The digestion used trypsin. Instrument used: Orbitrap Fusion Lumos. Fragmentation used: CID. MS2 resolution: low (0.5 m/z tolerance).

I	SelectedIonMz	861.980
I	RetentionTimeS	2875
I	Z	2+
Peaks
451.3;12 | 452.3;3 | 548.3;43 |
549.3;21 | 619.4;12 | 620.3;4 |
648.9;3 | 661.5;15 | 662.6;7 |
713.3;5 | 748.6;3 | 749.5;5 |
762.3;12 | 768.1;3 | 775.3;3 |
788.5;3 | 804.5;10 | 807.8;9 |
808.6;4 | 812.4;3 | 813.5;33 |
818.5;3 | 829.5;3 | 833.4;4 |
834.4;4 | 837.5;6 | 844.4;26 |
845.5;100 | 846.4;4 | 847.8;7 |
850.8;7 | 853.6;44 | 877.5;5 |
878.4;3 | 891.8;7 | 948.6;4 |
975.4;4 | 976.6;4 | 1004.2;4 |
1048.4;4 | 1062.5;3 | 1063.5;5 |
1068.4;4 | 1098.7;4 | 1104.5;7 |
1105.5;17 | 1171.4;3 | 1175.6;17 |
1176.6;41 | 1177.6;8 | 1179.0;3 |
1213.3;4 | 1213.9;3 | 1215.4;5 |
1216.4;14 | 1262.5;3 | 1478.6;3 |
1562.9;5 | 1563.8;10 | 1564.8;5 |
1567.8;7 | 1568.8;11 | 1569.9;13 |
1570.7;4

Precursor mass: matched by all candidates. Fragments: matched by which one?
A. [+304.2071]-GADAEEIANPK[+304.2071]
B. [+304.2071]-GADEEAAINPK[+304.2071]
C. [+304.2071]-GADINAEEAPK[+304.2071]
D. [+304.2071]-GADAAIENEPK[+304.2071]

[+304.2071]-GADINAEEAPK[+304.2071], listed as C. Matched b and y ions: 10 for A, 8 for B, 13 for C and 5 for D.

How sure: 99%
Peaks accounted for:
451.3 → y1+
452.3 → y1+ iso1
548.3 → b3+ or y2+
619.4 → y3+
620.3 → y3+ iso1
661.5 → b4+
662.6 → b4+ iso1
775.3 → b5+
818.5 → a6+
829.5 → b6-NH3+
846.4 → b6+
877.5 → y5+
878.4 → y5+ iso1
948.6 → y6+
975.4 → b7+
1062.5 → y7+
1104.5 → b8+
1175.6 → y8+